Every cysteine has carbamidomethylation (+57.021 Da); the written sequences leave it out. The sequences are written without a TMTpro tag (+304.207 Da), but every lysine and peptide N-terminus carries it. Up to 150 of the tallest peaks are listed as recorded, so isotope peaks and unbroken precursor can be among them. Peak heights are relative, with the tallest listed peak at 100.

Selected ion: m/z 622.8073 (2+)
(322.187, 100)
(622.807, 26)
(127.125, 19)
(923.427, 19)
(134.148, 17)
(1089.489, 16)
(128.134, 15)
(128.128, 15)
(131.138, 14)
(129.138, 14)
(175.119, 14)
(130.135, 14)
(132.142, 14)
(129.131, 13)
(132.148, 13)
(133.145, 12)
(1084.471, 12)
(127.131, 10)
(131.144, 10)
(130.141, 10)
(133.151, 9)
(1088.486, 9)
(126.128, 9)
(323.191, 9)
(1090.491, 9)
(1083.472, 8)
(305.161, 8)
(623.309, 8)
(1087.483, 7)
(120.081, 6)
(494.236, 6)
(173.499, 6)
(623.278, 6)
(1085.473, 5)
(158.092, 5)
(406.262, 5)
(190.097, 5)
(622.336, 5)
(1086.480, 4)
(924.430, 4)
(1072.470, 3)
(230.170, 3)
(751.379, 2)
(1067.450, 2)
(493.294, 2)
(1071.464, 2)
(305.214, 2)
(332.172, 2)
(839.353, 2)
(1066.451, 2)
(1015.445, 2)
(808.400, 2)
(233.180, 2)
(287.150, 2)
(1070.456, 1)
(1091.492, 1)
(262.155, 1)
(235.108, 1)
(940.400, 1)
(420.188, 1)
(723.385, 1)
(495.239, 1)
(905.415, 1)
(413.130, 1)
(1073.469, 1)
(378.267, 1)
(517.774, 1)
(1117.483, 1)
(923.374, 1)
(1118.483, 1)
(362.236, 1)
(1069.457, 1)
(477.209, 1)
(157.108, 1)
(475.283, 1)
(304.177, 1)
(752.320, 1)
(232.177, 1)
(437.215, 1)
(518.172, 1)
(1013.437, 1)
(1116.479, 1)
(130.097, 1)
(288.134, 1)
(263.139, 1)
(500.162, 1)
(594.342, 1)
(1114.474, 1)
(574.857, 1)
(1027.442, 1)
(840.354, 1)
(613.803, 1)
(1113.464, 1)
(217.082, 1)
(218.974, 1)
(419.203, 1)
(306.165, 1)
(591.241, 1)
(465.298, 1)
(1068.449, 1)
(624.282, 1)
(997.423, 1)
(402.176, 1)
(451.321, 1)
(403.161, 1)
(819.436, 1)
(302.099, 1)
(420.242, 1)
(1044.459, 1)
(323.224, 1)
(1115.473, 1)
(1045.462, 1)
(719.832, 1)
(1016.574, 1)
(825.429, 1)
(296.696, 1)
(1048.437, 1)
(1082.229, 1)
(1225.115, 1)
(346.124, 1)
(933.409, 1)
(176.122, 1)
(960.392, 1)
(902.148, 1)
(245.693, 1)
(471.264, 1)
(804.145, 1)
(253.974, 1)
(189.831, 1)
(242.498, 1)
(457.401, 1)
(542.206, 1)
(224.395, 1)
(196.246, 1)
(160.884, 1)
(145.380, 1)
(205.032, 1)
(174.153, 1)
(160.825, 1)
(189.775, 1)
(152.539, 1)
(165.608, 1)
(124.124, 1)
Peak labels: 175.119 y1 +R | 322.187 y2 +F | 437.215 y3 +D | 494.236 y4 +G | 752.320 y6 +EE | 839.353 y7 +S | 406.262 b1 +T | 493.294 b2 +S | 751.379 b4 +EE | 808.400 b5 +G | 923.427 b6 +D | 157.108 y1-H2O | 158.092 y1-NH3 | 304.177 y2-H2O | 305.161 y2-NH3 | 419.203 y3-H2O | 477.209 y4-NH3 | 475.283 b2-H2O | 905.415 b6-H2O | 378.267 a1 | 465.298 a2 | 594.342 a3 | 723.385 a4 | 613.803 p-H2O(2+) | 622.807 p(2+) | 217.082 SE internal | 302.099 EGD internal | 346.124 SEE internal | 120.081 F immonium | 305.214 tag ion | 126.128 reporter | 127.125 reporter | 127.131 reporter | 128.128 reporter | 128.134 reporter | 129.131 reporter | 129.138 reporter | 130.135 reporter | 130.141 reporter | 131.138 reporter | 131.144 reporter | 132.142 reporter | 132.148 reporter | 133.145 reporter | 133.151 reporter | 134.148 reporter | 176.122 y1 M+1 | 306.165 y2-NH3 M+1 | 323.191 y2 M+1 | 495.239 y4 M+1 | 623.309 p(2+) M+1 | 840.354 y7 M+1 | 924.430 b6 M+1
Putative peptide: TSEEGDFR
Match probability: 99%
PTMs: only the fixed ones | Molecular formula: C46[13C]7H82N12[15N]2O20 | Theoretical neutral mass: 1243.6005 Da | Matched intensity: 74% | Cleavages seen: 6 of 7 | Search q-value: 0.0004 | From protein: Junctional adhesion molecule C (Jam3, Q68FQ2) | Position in protein: 296-303 | Taxon: Rattus norvegicus | Measured neutral mass: 1243.600 Da | Order taken from the database: none

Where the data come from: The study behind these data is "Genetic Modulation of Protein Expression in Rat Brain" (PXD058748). Sample species: Rattus norvegicus. Experimental condition: material: whole brain. The enzyme used for digestion was trypsin. Instrument used: Orbitrap Fusion. Fragmentation used: HCD.